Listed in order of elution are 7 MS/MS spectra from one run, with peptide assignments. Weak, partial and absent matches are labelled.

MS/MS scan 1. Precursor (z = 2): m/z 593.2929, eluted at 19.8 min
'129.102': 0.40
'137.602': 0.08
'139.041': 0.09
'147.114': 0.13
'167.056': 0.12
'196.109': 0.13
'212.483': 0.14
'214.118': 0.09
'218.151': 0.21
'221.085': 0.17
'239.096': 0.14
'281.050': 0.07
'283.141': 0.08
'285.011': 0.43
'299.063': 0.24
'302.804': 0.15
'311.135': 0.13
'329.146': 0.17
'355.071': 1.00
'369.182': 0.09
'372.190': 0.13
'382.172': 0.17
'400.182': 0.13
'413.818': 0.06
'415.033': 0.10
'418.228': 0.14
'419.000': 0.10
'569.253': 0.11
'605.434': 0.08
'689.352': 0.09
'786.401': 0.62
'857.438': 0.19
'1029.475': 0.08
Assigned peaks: 147.114 y1 | 218.151 y2 | 418.228 y4 | 689.352 y7 | 786.401 y8 | 857.438 y9 | 1029.475 y11 | 214.118 b2 | 329.146 b3 | 400.182 b4 | 196.109 b2-H2O | 311.135 b3-H2O | 382.172 b4-H2O | 129.102 a1 | 372.190 a4
Candidates:
#1 (+27.99)-KGDAPAAEAEAK	likely
#2 K(+27.99)GDAPAAEAEAK	long shot
These differ only in where the modification sits.

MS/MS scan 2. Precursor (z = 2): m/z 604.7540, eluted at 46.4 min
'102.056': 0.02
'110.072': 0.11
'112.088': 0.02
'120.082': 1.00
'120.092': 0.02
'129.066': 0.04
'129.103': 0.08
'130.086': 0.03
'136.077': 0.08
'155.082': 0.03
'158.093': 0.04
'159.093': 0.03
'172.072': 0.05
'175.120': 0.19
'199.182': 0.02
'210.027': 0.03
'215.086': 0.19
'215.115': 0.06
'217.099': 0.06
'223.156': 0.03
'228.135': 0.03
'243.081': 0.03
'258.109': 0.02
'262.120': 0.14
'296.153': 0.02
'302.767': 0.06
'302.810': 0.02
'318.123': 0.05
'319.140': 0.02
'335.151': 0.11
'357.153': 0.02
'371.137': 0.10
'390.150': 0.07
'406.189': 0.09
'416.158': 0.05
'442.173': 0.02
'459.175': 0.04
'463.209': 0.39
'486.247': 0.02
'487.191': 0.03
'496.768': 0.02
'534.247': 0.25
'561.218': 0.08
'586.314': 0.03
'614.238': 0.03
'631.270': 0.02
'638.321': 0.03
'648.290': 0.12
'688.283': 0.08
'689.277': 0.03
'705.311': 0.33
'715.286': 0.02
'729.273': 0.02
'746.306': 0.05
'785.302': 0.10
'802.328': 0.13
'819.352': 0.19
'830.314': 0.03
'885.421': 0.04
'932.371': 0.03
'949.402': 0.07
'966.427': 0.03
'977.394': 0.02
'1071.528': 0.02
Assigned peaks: 175.120 y1 | 335.151 y2 | 406.189 y3 | 463.209 y4 | 534.247 y5 | 648.290 y6 | 705.311 y7 | 819.352 y8 | 966.427 y9 | 243.081 b2 | 390.150 b3 | 561.218 b5 | 746.306 b7 | 158.093 y1-NH3 | 318.123 y2-NH3 | 631.270 y6-NH3 | 688.283 y7-NH3 | 802.328 y8-NH3 | 949.402 y9-NH3 | 729.273 b7-NH3 | 785.302 b8-H2O | 215.086 a2 | 129.066 internal-AG | 172.072 internal-NG | 262.120 internal-FN | 319.140 internal-FNG | 357.153 internal-NGNA | 112.088 Imm-R-NH3 | 120.082 Imm-F
Candidates:
#1 C(+39.99)VFNGNAGAC(+57.02)R	likely

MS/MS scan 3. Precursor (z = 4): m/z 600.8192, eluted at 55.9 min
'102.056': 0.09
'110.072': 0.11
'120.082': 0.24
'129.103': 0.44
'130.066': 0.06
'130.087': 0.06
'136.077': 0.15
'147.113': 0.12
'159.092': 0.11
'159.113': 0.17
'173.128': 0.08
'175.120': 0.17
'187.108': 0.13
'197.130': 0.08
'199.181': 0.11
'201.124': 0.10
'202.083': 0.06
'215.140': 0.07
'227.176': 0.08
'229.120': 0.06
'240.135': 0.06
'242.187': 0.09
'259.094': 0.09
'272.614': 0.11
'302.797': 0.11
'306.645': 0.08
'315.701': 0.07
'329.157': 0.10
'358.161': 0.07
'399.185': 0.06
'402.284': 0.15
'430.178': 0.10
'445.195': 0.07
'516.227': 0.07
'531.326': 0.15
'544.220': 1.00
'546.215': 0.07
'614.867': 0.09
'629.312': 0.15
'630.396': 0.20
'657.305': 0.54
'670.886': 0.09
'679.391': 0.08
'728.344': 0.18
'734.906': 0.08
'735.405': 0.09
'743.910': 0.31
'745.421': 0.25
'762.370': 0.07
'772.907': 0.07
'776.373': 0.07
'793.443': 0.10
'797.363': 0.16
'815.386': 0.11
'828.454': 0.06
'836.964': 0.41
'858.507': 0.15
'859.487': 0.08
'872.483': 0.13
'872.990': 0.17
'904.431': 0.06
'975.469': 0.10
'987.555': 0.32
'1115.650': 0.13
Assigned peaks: 147.113 y1 | 402.284 y3 | 531.326 y4 | 630.396 y5 | 315.701 y5 2+ | 745.421 y6 | 858.507 y7 | 987.555 y8 | 1115.650 y9 | 614.867 y10 2+ | 679.391 y11 2+ | 743.910 y12 2+ | 793.443 y13 2+ | 836.964 y14 2+ | 872.483 y15 2+ | 430.178 b4 | 544.220 b5 | 657.305 b6 | 728.344 b7 | 129.103 y1-H2O | 130.087 y1-NH3 | 734.906 y12-H2O 2+ | 735.405 y12-NH3 2+ | 828.454 y14-NH3 2+ | 797.363 b8-H2O | 516.227 a5 | 629.312 a6 | 159.113 internal-SV-CO | 187.108 internal-SV | 201.124 internal-VE-CO | 229.120 internal-VE | 242.187 internal-LK | 259.094 internal-EE | 358.161 internal-VEE | 445.195 internal-SVEE | 102.056 Imm-E | 872.990 y15 2+ 13C
Candidates:
#1 M(+15.99)VNS(-18.01)NLASVEELKEIDVEVRK	very likely
Calculated mass: 2399.2366 Da
Precursor mass error: +4.6 ppm
Explained intensity: 72%
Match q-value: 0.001
Order taken from the database: M1-S4, V19-R20

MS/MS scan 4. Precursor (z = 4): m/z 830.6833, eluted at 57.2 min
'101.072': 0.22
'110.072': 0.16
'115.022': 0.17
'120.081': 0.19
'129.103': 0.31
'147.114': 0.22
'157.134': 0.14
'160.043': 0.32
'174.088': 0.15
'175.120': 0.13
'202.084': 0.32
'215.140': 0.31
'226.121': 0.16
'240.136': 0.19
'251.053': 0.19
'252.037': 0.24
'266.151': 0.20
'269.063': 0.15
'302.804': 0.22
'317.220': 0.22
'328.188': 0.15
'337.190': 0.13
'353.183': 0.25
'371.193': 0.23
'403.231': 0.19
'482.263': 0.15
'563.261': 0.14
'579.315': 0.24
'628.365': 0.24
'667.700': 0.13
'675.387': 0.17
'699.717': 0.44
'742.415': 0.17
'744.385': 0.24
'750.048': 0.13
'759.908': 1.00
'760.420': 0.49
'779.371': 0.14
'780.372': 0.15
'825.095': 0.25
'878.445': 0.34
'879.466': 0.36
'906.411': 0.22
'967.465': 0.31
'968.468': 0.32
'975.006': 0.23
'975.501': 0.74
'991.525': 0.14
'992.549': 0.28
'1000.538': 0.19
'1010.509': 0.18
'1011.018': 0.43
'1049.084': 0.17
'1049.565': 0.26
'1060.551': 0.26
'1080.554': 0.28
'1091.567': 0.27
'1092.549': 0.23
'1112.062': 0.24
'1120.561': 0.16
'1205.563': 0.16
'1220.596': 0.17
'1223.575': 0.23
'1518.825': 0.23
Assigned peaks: 147.114 y1 | 317.220 y3 | 628.365 y6 | 742.415 y7 | 879.466 y8 | 992.549 y9 | 1518.825 y14 | 759.908 y14 2+ | 1000.538 y19 2+ | 1049.084 y20 2+ | 699.717 y20 3+ | 202.084 b2 | 1223.575 b12 | 780.372 b16 2+ | 129.103 y1-H2O | 991.525 y19-H2O 2+ | 1205.563 b12-H2O | 174.088 a2 | 240.136 internal-PAA | 266.151 internal-PPA | 337.190 internal-PPAA | 482.263 internal-PAALE | 579.315 internal-PPAALE | 101.072 Imm-Q | 110.072 Imm-H
Candidates:
#1 NSSAITS(+79.97)PKGSLPPAALEPQTTVIHNPVDGIK	toss-up
#2 NSS(+79.97)AITSPKGSLPPAALEPQTTVIHNPVDGIK	long shot
#3 NSSAIT(+79.97)SPKGSLPPAALEPQTTVIHNPVDGIK	long shot
These differ only in where the modification sits.

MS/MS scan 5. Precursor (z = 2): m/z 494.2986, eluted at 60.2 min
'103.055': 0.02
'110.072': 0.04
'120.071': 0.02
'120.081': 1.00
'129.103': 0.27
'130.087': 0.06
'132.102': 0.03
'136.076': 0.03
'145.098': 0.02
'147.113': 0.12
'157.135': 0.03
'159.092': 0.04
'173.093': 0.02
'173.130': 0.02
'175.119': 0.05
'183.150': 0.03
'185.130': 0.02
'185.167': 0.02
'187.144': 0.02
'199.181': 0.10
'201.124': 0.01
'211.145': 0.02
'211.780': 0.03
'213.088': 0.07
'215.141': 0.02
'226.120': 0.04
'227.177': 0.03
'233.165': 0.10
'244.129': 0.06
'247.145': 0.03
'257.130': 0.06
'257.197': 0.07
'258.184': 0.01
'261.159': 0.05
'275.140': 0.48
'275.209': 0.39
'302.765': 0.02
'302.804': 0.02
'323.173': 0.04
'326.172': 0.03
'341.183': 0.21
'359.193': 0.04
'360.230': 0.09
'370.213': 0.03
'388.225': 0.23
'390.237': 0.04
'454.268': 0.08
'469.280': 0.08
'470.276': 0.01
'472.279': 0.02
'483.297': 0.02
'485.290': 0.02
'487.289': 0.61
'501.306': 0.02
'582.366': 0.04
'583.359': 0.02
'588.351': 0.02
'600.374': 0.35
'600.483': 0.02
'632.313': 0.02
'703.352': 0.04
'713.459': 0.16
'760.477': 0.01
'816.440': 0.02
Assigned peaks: 147.113 y1 | 275.209 y2 | 390.237 y3 | 487.289 y4 | 600.374 y5 | 713.459 y6 | 275.140 b2 | 388.225 b3 | 501.306 b4 | 129.103 y1-H2O | 130.087 y1-NH3 | 257.197 y2-H2O | 258.184 y2-NH3 | 469.280 y4-H2O | 582.366 y5-H2O | 257.130 b2-H2O | 370.213 b3-H2O | 483.297 b4-H2O | 247.145 a2 | 360.230 a3 | 485.290 parent-H2O 2+ | 183.150 internal-LP-CO | 199.181 internal-LL-CO | 211.145 internal-LP | 213.088 internal-PD | 227.177 internal-LL | 233.165 internal-FL-CO | 244.129 internal-DK | 261.159 internal-FL | 326.172 internal-LPD | 341.183 internal-PDK | 454.268 internal-LPDK | 120.081 Imm-F
Candidates:
#1 (+27.99)-VFLLPDKK	very likely
Calculated mass: 986.5801 Da
Precursor mass error: +2.6 ppm
Explained intensity: 87%
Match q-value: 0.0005
Order taken from the database: V1-F2

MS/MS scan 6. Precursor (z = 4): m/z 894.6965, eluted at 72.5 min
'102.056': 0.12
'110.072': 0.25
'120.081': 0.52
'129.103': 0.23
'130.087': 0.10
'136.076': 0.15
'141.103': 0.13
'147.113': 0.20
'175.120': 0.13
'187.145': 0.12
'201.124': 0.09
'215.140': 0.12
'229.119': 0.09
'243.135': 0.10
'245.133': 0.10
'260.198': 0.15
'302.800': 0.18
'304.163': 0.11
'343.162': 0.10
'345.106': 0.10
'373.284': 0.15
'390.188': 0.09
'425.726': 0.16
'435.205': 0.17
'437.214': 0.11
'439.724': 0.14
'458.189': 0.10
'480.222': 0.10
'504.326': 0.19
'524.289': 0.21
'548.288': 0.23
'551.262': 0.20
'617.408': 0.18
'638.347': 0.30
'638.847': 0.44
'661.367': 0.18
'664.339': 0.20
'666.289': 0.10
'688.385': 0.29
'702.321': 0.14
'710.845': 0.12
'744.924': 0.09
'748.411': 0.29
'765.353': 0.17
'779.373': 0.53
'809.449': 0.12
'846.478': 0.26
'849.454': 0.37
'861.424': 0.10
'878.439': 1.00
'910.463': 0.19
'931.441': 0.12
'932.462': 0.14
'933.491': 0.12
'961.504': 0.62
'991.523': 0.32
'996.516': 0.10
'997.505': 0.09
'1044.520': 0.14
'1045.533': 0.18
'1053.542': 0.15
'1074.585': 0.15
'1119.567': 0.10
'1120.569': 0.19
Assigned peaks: 175.120 y1 | 304.163 y2 | 435.205 y3 | 548.288 y4 | 661.367 y5 | 748.411 y6 | 849.454 y7 | 996.516 y8 | 1053.542 y9 | 931.441 b8 | 1044.520 b9 | 1045.533 b18-NH3 2+ | 102.056 Imm-E | 110.072 Imm-H | 120.081 Imm-F
Candidates:
#1 KLAD(+57.02)QC(+57.02)TGLQGFLVFHSFGGGTGSGFTSLLMER	long shot
#2 (+57.02)-KLADQC(+57.02)TGLQGFLVFHSFGGGTGSGFTSLLMER	long shot
#3 K(+57.02)LADQC(+57.02)TGLQGFLVFHSFGGGTGSGFTSLLMER	long shot
These differ only in where the modification sits.

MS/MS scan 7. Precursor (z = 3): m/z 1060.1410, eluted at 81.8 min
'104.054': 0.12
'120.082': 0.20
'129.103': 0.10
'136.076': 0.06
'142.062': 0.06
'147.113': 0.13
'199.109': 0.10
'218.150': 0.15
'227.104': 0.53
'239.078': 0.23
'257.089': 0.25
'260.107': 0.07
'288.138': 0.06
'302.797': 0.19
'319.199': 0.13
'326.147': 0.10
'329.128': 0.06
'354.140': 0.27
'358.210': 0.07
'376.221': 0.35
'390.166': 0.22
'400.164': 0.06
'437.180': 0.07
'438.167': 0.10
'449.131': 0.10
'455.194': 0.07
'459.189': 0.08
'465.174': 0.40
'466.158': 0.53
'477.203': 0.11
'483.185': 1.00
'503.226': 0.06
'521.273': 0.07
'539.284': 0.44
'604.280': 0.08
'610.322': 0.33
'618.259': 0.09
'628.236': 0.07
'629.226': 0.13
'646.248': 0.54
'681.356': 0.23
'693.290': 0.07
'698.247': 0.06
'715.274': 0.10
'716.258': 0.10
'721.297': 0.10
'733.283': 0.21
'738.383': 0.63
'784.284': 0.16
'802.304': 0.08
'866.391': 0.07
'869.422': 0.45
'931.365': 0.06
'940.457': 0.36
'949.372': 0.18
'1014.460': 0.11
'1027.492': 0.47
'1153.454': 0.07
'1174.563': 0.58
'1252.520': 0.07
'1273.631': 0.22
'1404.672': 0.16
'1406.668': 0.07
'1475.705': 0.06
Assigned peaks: 147.113 y1 | 218.150 y2 | 319.199 y3 | 376.221 y4 | 539.284 y5 | 610.322 y6 | 681.356 y7 | 738.383 y8 | 869.422 y9 | 940.457 y10 | 1027.492 y11 | 1174.563 y12 | 1273.631 y13 | 1404.672 y14 | 1475.705 y15 | 257.089 b2 | 354.140 b3 | 483.185 b4 | 646.248 b5 | 733.283 b6 | 129.103 y1-H2O | 358.210 y4-H2O | 521.273 y5-H2O | 239.078 b2-H2O | 465.174 b4-H2O | 466.158 b4-NH3 | 628.236 b5-H2O | 629.226 b5-NH3 | 715.274 b6-H2O | 716.258 b6-NH3 | 802.304 b7-H2O | 949.372 b8-H2O | 1153.454 b10-H2O | 1252.520 b11-H2O | 326.147 a3 | 199.109 internal-PE-CO | 227.104 internal-PE | 260.107 internal-MGA | 288.138 internal-GVM | 390.166 internal-PEY | 477.203 internal-PEYS | 104.054 Imm-M | 120.082 Imm-F | 136.076 Imm-Y
Candidates:
#1 (+27.99)-NNPEYSSFFGVMGASSAMVFSAMGAAYGTAK	very likely
Calculated mass: 3177.3882 Da
Precursor mass error: +4.1 ppm
Explained intensity: 86%
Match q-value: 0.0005
Order taken from the database: N1-N2, S7-S16

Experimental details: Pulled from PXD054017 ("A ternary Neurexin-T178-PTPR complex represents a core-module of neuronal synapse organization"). The study covers Mus musculus and Rattus norvegicus. Digestion was done with trypsin. Which fragmentation method? HCD.